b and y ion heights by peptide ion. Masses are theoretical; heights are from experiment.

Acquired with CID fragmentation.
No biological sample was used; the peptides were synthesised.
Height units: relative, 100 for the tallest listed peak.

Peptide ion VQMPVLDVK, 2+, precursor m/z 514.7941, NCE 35
147.113:0.2 <y1>,
228.134:47.4 <b2>,
246.181:6.6 <y2>,
335.710:0.5 <y6(2+)>,
359.175:20.5 <b3>,
361.208:3.3 <y3>,
401.231:2.0 <y7(2+)>,
456.228:3.5 <b4>,
465.260:7.5 <y8(2+)>,
474.292:1.9 <y4>,
555.296:1.2 <b5>,
573.361:0.8 <y5>,
668.380:2.4 <b6>,
670.413:61.2 <y6>,
783.407:9.2 <b7>,
801.454:100.0 <y7>,
882.475:2.1 <b8>,
929.512:0.8 <y8>

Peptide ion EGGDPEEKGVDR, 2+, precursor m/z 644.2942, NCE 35
244.093:0.7 <b3>,
290.146:2.7 <y2>,
352.190:0.9 <y6(2+)>,
359.120:6.0 <b4>,
389.214:0.7 <y3>,
416.712:0.8 <y7(2+)>,
421.680:0.2 <b8(2+)>,
446.236:9.8 <y4>,
456.173:4.0 <b5>,
465.238:100.0 <y8(2+)>,
522.751:9.0 <y9(2+)>,
551.262:5.4 <y10(2+)>,
557.238:1.9 <b11(2+)>,
574.331:9.3 <y5>,
579.773:19.6 <y11(2+)>,
585.215:2.8 <b6>,
703.373:11.0 <y6>,
714.258:4.1 <b7>,
832.416:2.5 <y7>,
842.353:2.2 <b8>,
899.374:0.8 <b9>,
929.469:33.8 <y8>,
998.443:0.8 <b10>,
1044.496:0.8 <y9>,
1101.517:0.4 <y10>,
1113.469:4.4 <b11>

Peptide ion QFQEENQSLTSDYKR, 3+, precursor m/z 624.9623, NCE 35
175.119:0.5 <y1>,
233.642:3.2 <y3(2+)>,
276.134:3.5 <b2>,
291.156:1.7 <y4(2+)>,
303.214:1.0 <y2>,
334.672:2.2 <y5(2+)>,
385.196:13.3 <y6(2+)>,
404.193:3.9 <b3>,
441.738:5.1 <y7(2+)>,
466.277:5.0 <y3>,
485.254:17.4 <y8(2+)>,
533.235:24.2 <b4>,
549.283:6.2 <y9(2+)>,
581.304:20.5 <y4>,
606.304:89.8 <y10(2+)>,
668.336:8.4 <y5>,
670.826:54.7 <y11(2+)>,
735.347:100.0 <y12(2+)>,
769.384:22.5 <y6>,
776.321:4.7 <b6>,
799.376:36.6 <y13(2+)>,
849.884:4.2 <b14(2+)>,
882.468:4.7 <y7>,
969.500:5.7 <y8>,
991.412:0.7 <b8>,
1097.559:0.8 <y9>,
1104.496:1.1 <b9>